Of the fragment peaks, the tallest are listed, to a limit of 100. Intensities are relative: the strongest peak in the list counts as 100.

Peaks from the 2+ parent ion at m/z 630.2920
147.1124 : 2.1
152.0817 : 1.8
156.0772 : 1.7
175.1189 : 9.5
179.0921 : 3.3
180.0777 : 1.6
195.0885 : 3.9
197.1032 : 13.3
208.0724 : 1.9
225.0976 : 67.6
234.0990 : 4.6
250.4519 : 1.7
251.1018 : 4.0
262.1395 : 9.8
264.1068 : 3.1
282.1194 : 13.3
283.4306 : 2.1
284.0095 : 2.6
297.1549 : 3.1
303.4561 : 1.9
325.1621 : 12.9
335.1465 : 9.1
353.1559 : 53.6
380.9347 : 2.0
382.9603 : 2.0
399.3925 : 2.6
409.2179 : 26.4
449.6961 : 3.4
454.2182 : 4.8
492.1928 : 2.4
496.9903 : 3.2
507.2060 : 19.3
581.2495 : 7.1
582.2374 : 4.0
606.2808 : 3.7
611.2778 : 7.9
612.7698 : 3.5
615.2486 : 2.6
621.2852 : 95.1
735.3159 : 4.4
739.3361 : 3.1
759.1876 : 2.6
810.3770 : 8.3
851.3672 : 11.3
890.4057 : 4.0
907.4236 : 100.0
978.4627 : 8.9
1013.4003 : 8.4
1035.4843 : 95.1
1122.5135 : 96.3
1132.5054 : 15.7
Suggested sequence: HSGAPAQSDSFR 99%
PTMs: none | Precursor error: +0.3 ppm | Bond coverage: 9 of 11 | Species: Homo sapiens
Interpreted peaks: 175.1189 (y1), 197.1032 (a2), 225.0976 (b2), 264.1068 (b3-H2O), 282.1194 (b3), 297.1549 (internal-PAQ), 325.1621 (a4), 335.1465 (b4-H2O), 353.1559 (b4), 409.2179 (y3), 454.2182 (y8(2+)), 611.2778 (y5), 621.2852 (precursor-H2O(2+)), 739.3361 (y6), 810.3770 (y7), 851.3672 (b9), 890.4057 (y8-NH3), 907.4236 (y8), 978.4627 (y9), 1035.4843 (y10), 1122.5135 (y11)

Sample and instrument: Sample organism: Homo sapiens. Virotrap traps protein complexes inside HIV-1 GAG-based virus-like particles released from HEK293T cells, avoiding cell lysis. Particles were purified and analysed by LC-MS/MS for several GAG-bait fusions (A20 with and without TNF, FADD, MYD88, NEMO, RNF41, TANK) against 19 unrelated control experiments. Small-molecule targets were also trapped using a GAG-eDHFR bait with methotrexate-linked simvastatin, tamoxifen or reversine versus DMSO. Experimental condition: strain: HEK293T; material: virus-like particles; genotype: GAG-FADD bait. The protein sample was treated with trypsin for digestion. Fragmentation | HCD.